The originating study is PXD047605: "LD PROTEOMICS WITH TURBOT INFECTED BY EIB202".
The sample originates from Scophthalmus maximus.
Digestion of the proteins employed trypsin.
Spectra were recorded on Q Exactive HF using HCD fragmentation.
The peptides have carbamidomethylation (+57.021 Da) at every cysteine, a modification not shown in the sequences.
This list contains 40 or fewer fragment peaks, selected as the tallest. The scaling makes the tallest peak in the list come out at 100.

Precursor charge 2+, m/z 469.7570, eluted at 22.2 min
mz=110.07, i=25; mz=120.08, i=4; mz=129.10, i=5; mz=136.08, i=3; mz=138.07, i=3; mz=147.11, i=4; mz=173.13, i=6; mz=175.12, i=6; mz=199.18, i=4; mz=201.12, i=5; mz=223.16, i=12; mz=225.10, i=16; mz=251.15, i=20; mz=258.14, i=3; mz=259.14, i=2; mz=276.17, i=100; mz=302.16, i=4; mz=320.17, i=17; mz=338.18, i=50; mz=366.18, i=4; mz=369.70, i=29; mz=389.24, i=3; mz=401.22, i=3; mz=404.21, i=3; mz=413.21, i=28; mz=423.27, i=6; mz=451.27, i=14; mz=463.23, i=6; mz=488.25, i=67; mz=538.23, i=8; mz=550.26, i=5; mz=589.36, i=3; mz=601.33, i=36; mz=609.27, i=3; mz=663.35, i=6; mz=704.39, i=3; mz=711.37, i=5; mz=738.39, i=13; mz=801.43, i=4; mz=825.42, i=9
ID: ISHLPDTR
Confidence in the match: very high, 99%
Mods: none
Formula: C40H67N13O13
Theoretical neutral mass: 937.4981 Da
Error: +1.4 ppm
Cleavages seen: 6 of 7
Measured neutral mass: 937.499 Da
Peptide ends: one end was not made by the enzyme
Fragment annotation: immonium H = 110.07; a2+ = 173.13; y1+ = 175.12; b2+ = 201.12; int HL-CO = 223.16; int SH = 225.10; int HL = 251.15; y2-NH3+ = 259.14; y2+ = 276.17; b3-H2O+ = 320.17; b3+ = 338.18; y6++ = 369.70; y7-H2O++ = 404.21; y7++ = 413.21; a4+ = 423.27; b4+ = 451.27; int HLPD = 463.23; y4+ = 488.25; y5+ = 601.33; b6+ = 663.35; y6+ = 738.39; y7+ = 825.42